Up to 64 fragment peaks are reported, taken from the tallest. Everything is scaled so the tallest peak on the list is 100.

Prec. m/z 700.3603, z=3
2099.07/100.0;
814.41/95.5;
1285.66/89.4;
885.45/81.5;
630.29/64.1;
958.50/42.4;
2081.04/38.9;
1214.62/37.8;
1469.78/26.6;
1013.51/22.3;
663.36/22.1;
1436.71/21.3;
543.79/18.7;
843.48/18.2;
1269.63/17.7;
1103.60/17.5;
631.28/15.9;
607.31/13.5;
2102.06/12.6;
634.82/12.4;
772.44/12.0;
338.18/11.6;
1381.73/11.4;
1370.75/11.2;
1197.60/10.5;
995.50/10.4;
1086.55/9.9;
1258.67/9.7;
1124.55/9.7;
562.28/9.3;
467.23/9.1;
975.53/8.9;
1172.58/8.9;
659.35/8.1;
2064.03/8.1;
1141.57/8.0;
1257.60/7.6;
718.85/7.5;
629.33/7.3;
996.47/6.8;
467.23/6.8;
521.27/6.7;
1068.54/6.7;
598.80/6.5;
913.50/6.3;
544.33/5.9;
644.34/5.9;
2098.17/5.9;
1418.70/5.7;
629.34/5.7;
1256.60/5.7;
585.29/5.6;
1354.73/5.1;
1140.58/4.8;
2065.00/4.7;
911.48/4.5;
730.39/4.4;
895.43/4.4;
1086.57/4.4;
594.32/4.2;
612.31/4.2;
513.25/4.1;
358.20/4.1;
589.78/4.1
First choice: KKTWDLADQQALAYEYR (99%)
Chemical formula: C95H143N25O29
Calculated mass: 2098.0484 Da
Mass error: +5.1 ppm
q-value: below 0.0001
Neutral mass: 2098.059 Da
Assignments:
2099.07/100.0 [precursor+];
814.41/95.5 [y6+];
1285.66/89.4 [b11+];
885.45/81.5 [y7+];
630.29/64.1 [y4+];
958.50/42.4 [b8+];
2081.04/38.9 [unassigned];
1214.62/37.8 [b10+];
1469.78/26.6 [b13+];
1013.51/22.3 [y8+];
663.36/22.1 [unassigned];
1436.71/21.3 [unassigned];
543.79/18.7 [b9++];
843.48/18.2 [b7+];
1269.63/17.7 [unassigned];
1103.60/17.5 [unassigned];
631.28/15.9 [unassigned];
607.31/13.5 [unassigned];
2102.06/12.6 [unassigned];
634.82/12.4 [b11-NH3++];
772.44/12.0 [b6+];
338.18/11.6 [y2+];
1381.73/11.4 [b12-NH3+];
1370.75/11.2 [unassigned];
1197.60/10.5 [b10-NH3+];
995.50/10.4 [y8-H2O+];
1086.55/9.9 [b9+];
1258.67/9.7 [unassigned];
1124.55/9.7 [y9-NH3+];
562.28/9.3 [y9-H2O++];
467.23/9.1 [y3+];
975.53/8.9 [unassigned];
1172.58/8.9 [unassigned];
659.35/8.1 [b5+];
2064.03/8.1 [unassigned];
1141.57/8.0 [y9+];
1257.60/7.6 [y10+ iso1];
718.85/7.5 [unassigned];
629.33/7.3 [unassigned];
996.47/6.8 [y8-NH3+];
467.23/6.8 [unassigned];
521.27/6.7 [unassigned];
1068.54/6.7 [b9-H2O+];
598.80/6.5 [b10-H2O++];
913.50/6.3 [unassigned];
544.33/5.9 [b4+];
644.34/5.9 [unassigned];
2098.17/5.9 [unassigned];
1418.70/5.7 [unassigned];
629.34/5.7 [unassigned];
1256.60/5.7 [y10+];
585.29/5.6 [unassigned];
1354.73/5.1 [unassigned];
1140.58/4.8 [unassigned];
2065.00/4.7 [unassigned];
911.48/4.5 [unassigned];
730.39/4.4 [unassigned];
895.43/4.4 [unassigned];
1086.57/4.4 [unassigned];
594.32/4.2 [unassigned];
612.31/4.2 [unassigned];
513.25/4.1 [unassigned];
358.20/4.1 [unassigned];
589.78/4.1 [unassigned]

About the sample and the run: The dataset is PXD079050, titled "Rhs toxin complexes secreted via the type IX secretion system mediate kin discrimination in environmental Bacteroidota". The sample comes from Chryseobacterium nematophagum. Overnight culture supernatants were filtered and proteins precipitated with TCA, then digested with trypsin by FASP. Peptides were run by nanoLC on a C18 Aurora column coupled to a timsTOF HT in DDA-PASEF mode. Experimental condition: material: culture supernatant (secreted proteins); genotype: wild type; time: overnight culture; extract: TCA precipitation. The peptides result from digestion with trypsin. Analysis was carried out on timsTOF HT.